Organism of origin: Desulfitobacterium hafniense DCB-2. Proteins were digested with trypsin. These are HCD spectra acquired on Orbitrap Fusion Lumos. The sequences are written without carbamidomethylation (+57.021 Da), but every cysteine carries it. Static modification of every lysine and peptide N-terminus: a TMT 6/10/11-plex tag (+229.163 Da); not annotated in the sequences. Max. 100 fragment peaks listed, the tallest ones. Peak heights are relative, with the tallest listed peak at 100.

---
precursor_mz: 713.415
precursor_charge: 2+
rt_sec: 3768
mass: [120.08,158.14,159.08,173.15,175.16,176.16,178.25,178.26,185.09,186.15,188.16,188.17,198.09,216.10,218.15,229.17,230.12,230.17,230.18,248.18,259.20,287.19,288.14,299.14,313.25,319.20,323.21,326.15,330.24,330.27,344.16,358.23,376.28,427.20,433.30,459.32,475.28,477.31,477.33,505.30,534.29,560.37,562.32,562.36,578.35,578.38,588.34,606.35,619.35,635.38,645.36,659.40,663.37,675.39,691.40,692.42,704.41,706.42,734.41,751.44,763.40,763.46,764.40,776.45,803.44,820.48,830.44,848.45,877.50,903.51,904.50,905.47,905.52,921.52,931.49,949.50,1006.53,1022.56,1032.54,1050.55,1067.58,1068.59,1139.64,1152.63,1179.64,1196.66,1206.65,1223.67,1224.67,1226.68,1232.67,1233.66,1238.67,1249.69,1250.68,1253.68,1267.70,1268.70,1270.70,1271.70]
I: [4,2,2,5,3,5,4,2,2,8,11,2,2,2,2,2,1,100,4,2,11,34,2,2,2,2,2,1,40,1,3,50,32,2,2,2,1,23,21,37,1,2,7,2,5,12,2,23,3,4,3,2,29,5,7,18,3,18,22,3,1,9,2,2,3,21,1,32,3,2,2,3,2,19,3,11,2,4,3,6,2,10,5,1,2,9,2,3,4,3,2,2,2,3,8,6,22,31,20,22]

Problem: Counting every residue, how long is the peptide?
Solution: 10 amino acid residues.

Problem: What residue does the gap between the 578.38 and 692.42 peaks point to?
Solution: They sit 114.04 apart, and that matches asparagine (N) (residue mass 114.04).

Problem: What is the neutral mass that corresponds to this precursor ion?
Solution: The neutral mass is 1424.815 Da, from (m/z − 1.00728) × 2.

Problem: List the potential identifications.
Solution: GAFTGANTTK
Est. probability: 99%

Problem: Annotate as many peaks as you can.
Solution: 376.28 is y1 +K; 477.33 is y2 +T; 578.38 is y3 +T; 692.42 is y4 +N; 763.46 is y5 +A; 820.48 is y6 +G; 921.52 is y7 +T; 1068.59 is y8 +F; 1139.64 is y9 +A; 287.19 is b1 +G; 358.23 is b2 +A; 505.30 is b3 +F; 606.35 is b4 +T; 663.37 is b5 +G; 734.41 is b6 +A; 848.45 is b7 +N; 949.50 is b8 +T; 1050.55 is b9 +T; 459.32 is y2-H2O; 560.37 is y3-H2O; 675.39 is y4-NH3; 903.51 is y7-H2O; 904.50 is y7-NH3; 588.34 is b4-H2O; 645.36 is b5-H2O; 830.44 is b7-H2O; 931.49 is b8-H2O; 1032.54 is b9-H2O; 259.20 is a1; 330.24 is a2; 477.31 is a3; 578.35 is a4; 635.38 is a5; 706.42 is a6; 1022.56 is a9; 704.41 is parent-H2O++; 159.08 is internal TG; 198.09 is internal NT-H2O; 216.10 is internal NT; 230.12 is internal TGA; 344.16 is internal TGAN; 120.08 is F immonium; 230.17 is whole tag

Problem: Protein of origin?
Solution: Stage 0 sporulation protein A homolog (Dhaf_0198, B8FZI3), residues 220 to 229.

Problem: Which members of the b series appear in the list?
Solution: b1, b2, b3, b4, b5, b6, b7, b8 and b9.